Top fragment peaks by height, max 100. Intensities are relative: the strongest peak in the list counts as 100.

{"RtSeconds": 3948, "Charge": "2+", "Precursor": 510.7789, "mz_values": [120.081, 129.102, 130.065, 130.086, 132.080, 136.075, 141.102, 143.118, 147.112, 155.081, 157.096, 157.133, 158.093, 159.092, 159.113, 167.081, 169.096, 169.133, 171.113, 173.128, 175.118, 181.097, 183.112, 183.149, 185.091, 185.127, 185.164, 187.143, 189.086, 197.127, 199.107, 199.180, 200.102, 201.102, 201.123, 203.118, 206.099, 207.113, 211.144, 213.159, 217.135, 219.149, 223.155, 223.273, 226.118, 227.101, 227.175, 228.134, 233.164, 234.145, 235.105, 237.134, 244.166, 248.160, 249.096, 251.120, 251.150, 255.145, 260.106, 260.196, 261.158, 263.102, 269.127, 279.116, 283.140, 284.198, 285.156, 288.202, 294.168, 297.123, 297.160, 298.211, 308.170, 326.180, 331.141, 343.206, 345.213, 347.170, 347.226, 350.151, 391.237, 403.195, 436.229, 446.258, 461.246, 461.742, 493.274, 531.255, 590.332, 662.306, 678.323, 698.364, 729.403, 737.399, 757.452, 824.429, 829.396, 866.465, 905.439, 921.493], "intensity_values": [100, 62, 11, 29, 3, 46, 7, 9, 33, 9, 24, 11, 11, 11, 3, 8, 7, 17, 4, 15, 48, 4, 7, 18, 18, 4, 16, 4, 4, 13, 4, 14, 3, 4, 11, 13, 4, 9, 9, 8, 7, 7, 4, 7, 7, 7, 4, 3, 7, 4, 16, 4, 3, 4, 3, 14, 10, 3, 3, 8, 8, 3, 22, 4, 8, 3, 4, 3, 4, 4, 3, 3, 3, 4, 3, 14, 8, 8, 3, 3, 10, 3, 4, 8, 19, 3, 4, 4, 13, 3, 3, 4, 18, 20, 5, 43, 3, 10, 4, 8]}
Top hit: VPSFAQMLK
Estimated probability: 99%
Calculated monoisotopic mass: 1019.5474 Da
Precursor mass error: -4.1 ppm
Matched intensity: 37%
Source protein: Adenosine deaminase domain-containing protein 1 (Adad1, Q5SUE7)
Residues: 55-63
Precursor neutral mass: 1019.543 Da
Order not shown by the fragments: A5-Q6
Fragment assignments:
  120.081 imm F
  129.102 y1-18
  824.429 y7
  147.112 y1
  130.086 y1-17
  737.399 y6
  461.246 y8^2
  169.133 a2
  197.127 b2
  590.332 y5
  391.237 y3
  921.493 y8
  260.196 y2
  347.170 int. FAQ
  531.255 int. PSFAQ
  403.195 int. PSFA
  331.141 int. AQM

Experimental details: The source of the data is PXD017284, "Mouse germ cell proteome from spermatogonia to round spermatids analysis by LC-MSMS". In terms of species, the sample is from Mus musculus. The digestion used trypsin. The instrument was Q Exactive HF, and the fragmentation method was HCD.